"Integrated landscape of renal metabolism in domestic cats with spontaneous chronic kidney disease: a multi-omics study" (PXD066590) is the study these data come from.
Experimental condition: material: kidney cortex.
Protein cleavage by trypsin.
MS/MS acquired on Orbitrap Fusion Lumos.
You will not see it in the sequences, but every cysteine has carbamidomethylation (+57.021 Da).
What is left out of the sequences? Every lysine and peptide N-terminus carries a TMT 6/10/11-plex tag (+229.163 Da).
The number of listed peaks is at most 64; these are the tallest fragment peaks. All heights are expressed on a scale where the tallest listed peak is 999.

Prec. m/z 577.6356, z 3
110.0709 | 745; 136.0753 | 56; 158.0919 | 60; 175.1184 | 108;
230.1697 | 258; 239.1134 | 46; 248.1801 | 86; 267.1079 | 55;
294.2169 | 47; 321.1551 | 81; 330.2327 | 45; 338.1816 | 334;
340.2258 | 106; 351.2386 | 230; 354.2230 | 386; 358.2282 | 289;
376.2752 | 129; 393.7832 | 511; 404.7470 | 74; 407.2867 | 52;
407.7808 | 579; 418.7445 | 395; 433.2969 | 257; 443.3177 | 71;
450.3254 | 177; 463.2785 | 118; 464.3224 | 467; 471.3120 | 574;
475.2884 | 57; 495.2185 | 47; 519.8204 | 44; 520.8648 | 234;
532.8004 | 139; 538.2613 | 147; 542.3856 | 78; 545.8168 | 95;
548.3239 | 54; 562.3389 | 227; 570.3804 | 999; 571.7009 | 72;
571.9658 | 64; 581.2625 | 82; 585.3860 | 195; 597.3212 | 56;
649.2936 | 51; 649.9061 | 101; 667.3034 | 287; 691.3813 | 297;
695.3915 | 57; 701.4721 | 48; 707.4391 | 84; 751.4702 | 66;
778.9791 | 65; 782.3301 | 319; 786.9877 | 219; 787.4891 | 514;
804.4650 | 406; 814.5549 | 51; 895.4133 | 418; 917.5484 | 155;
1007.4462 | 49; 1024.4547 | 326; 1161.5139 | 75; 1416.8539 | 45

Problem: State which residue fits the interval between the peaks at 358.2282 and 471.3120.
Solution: Gap 113.0838: leucine or isoleucine (L/I), residue mass 113.0841.

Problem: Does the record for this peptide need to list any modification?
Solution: Nope.

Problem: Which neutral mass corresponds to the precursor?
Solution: M = (m/z − 1.00728) × 3 = 1729.885 Da.

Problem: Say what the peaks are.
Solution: 175.12 (y1 +R), 338.18 (y2 +Y), 538.26 (y4 +AE), 667.30 (y5 +E), 782.33 (y6 +D), 895.41 (y7 +L), 1024.45 (y8 +E), 1161.51 (y9 +H), 581.26 (y9(2+)), 358.23 (b1 +Q), 471.31 (b2 +L), 570.38 (b3 +V), 707.44 (b4 +H), 354.22 (b4(2+)), 418.74 (b5(2+) +E), 475.29 (b6(2+) +L), 532.80 (b7(2+) +D), 597.32 (b8(2+) +E), 158.09 (y1-NH3), 321.16 (y2-NH3), 649.29 (y5-H2O), 330.23 (a1), 443.32 (a2), 542.39 (a3), 239.11 (int. HE-CO), 267.11 (int. HE), 495.22 (int. HELD), 110.07 (Imm-H), 136.08 (Imm-Y), 230.17 (intact tag)

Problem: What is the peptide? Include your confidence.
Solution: QLVHELDEAEYR (high, 99%)
Apparently also in the isolation window: KNIILEEGK (3+), giving 376.28 (y1), 433.30 (y2), 562.34 (y3), 691.38 (y4), 701.47 (b2), 804.47 (y5), 814.55 (b3), 917.55 (y6)